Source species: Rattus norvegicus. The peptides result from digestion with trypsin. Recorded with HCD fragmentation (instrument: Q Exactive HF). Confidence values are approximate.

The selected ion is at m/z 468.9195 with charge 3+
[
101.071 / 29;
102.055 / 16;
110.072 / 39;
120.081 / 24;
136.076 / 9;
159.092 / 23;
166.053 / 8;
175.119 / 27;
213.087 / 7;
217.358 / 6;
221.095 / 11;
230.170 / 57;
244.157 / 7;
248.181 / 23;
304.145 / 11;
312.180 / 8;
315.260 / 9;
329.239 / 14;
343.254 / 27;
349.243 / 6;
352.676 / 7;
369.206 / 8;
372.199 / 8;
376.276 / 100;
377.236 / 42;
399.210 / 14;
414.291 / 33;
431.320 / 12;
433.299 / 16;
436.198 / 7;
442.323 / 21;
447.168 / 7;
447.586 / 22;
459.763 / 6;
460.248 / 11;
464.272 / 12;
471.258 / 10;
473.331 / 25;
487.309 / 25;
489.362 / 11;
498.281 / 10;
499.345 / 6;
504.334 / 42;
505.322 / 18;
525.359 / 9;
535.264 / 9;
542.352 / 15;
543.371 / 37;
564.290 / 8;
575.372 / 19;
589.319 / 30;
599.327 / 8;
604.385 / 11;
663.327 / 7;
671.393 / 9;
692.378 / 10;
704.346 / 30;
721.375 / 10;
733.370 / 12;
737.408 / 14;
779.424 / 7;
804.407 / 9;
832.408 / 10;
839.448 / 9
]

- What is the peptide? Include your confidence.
  (tmt)-FSLDSQVSHR (prob. 99%)

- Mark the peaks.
  y1 (175.119); y2 (312.180); y3 (399.210); y4 (498.281); b1 (377.236); b2 (464.272); b4 (692.378); b5 (779.424); a1 (349.243); imm. Q (101.071); imm. H (110.072); imm. F (120.081); cleaved tag (230.170)
Likely co-fragmented peptide: (tmt)-FPDDQAQK(tmt), 3+, precursor 469.59. Ions: y1 (376.276); y2 (504.334); y3 (575.372); b3 (589.319); b4 (704.346); b5 (832.408)